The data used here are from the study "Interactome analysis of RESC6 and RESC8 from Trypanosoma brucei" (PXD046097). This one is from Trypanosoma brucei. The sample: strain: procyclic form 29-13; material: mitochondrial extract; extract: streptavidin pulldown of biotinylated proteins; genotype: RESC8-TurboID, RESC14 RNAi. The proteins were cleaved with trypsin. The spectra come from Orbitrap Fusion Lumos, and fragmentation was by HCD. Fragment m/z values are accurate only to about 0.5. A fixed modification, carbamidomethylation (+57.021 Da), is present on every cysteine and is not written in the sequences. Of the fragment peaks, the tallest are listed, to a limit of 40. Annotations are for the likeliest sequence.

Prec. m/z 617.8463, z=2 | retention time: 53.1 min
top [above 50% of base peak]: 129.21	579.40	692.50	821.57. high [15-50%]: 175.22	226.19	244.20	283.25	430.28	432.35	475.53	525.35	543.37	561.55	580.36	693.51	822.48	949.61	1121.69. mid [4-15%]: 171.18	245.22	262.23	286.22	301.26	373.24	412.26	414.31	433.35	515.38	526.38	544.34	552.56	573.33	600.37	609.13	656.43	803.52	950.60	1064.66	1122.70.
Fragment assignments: 129.21 (a1); 175.22 (y1); 244.20 (y2-H2O); 262.23 (y2); 286.22 (b2-H2O); 414.31 (b3-H2O or y4-H2O); 432.35 (y4 or b3); 543.37 (b4-H2O); 561.55 (y5 or b4); 609.13 (prec-H2O^2); 803.52 (y7 or b6)
Top candidate: RFKELEGISR
Probability: 0.90
Mods: none; Theoretical neutral mass: 1233.6830 Da; Precursor mass error: -4.0 ppm; Share of listed intensity explained: 29%; Cleavages seen: 2 of 9; Protein's organism: Trypanosoma brucei; Neutral mass: 1233.678 Da